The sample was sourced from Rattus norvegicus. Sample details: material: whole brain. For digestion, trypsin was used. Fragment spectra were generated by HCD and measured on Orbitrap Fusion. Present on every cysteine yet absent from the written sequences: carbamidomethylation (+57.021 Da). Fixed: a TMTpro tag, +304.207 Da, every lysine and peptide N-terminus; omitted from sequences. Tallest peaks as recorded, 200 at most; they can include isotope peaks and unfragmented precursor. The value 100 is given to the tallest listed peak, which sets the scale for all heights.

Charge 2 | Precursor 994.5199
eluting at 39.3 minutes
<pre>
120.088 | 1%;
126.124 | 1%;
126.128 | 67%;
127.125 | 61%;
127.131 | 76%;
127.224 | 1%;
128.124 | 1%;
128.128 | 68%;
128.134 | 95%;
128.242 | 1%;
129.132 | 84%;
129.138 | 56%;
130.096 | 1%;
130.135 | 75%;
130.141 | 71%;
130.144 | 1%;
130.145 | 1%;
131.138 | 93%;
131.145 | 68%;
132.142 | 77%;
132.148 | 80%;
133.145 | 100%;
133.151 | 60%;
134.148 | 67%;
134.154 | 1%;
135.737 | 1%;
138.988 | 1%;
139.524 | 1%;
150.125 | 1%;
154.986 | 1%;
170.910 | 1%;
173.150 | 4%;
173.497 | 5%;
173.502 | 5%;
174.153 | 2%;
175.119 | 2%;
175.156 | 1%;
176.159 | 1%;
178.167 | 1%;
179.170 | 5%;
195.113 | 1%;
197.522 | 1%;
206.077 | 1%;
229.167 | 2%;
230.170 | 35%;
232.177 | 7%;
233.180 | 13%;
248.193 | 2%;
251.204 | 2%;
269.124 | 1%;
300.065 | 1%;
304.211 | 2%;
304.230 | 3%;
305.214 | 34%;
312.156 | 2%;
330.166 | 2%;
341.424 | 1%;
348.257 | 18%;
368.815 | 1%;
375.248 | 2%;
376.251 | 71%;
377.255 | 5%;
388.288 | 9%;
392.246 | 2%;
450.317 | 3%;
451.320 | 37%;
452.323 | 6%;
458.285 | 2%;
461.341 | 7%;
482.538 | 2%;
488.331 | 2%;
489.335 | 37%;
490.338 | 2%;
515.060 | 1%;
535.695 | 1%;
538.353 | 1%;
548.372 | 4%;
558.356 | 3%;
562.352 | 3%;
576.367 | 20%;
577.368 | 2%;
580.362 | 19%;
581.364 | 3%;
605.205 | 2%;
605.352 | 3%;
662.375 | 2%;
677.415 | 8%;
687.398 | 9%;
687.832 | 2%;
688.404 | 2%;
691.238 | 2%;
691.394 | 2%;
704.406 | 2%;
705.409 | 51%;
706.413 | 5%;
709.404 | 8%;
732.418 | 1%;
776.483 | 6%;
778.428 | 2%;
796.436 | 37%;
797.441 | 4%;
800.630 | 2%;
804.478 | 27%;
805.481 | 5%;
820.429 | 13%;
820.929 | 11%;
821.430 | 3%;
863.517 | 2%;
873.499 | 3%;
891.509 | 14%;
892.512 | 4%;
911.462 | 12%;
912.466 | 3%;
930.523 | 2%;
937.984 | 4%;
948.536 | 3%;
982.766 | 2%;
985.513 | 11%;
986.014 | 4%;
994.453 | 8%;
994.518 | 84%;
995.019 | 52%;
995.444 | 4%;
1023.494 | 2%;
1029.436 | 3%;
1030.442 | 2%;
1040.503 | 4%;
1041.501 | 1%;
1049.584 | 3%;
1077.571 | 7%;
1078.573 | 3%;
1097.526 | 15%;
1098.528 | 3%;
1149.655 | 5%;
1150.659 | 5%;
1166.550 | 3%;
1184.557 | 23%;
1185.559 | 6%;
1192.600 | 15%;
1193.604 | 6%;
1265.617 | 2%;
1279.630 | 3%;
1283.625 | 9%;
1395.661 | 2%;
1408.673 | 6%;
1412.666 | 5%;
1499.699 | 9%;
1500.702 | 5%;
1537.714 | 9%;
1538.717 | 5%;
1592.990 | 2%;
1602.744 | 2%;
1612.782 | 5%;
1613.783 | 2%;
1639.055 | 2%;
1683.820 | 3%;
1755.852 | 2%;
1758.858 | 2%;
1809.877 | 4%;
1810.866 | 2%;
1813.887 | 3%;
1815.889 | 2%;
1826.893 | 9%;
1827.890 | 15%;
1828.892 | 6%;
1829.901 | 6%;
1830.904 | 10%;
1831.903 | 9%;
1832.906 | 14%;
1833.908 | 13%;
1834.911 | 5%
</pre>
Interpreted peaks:
m/z 451.320: y1 +K
m/z 580.362: y2 +E
m/z 709.404: y3 +E
m/z 796.436: y4 +S
m/z 911.462: y5 +D
m/z 1040.503: y6 +E
m/z 1097.526: y7 +G
m/z 1184.557: y8 +S
m/z 1283.625: y9 +V
m/z 1412.666: y10 +E
m/z 1499.699: y11 +S
m/z 1612.782: y12 +L
m/z 376.251: b1 +A
m/z 489.335: b2 +L
m/z 576.367: b3 +S
m/z 705.409: b4 +E
m/z 804.478: b5 +V
m/z 891.509: b6 +S
m/z 948.536: b7 +G
m/z 1077.571: b8 +E
m/z 1192.600: b9 +D
m/z 1279.630: b10 +S
m/z 1408.673: b11 +E
m/z 1537.714: b12 +E
m/z 562.352: y2-H2O
m/z 691.394: y3-H2O
m/z 778.428: y4-H2O
m/z 1166.550: y8-H2O
m/z 1265.617: y9-H2O
m/z 558.356: b3-H2O
m/z 687.398: b4-H2O
m/z 873.499: b6-H2O
m/z 930.523: b7-H2O
m/z 348.257: a1
m/z 461.341: a2
m/z 548.372: a3
m/z 677.415: a4
m/z 776.483: a5
m/z 863.517: a6
m/z 1049.584: a8
m/z 985.513: precursor-H2O++
m/z 994.518: precursor++
m/z 312.156: internal-LSE-H2O
m/z 330.166: internal-LSE
m/z 305.214: intact tag
m/z 126.124: tag reporter
m/z 126.128: tag reporter
m/z 127.125: tag reporter
m/z 127.131: tag reporter
m/z 128.124: tag reporter
m/z 128.128: tag reporter
m/z 128.134: tag reporter
m/z 129.132: tag reporter
m/z 129.138: tag reporter
m/z 130.135: tag reporter
m/z 130.141: tag reporter
m/z 130.144: tag reporter
m/z 130.145: tag reporter
m/z 131.138: tag reporter
m/z 131.145: tag reporter
m/z 132.142: tag reporter
m/z 132.148: tag reporter
m/z 133.145: tag reporter
m/z 133.151: tag reporter
m/z 134.148: tag reporter
m/z 134.154: tag reporter
m/z 377.255: b1 iso1
m/z 452.323: y1 iso1
m/z 490.338: b2 iso1
m/z 577.368: b3 iso1
m/z 581.364: y2 iso1
m/z 688.404: b4-H2O iso1
m/z 706.413: b4 iso1
m/z 797.441: y4 iso1
m/z 805.481: b5 iso1
m/z 892.512: b6 iso1
m/z 912.466: y5 iso1
m/z 986.014: precursor-H2O++ iso1
m/z 995.019: precursor++ iso1
m/z 1041.501: y6 iso1
m/z 1078.573: b8 iso1
m/z 1098.528: y7 iso1
m/z 1185.559: y8 iso1
m/z 1193.604: b9 iso1
m/z 1500.702: y11 iso1
m/z 1538.717: b12 iso1
m/z 1613.783: y12 iso1
Match: ALSEVSGEDSEEK, probability 0.99
Chemical formula: C71[13C]14H140N16[15N]4O33 | Calculated monoisotopic mass: 1987.0243 Da | Explained intensity: 86% | Cleavages seen: 12 of 12 | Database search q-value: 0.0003 | Measured neutral mass: 1987.025 Da | Stretches of unproven order: none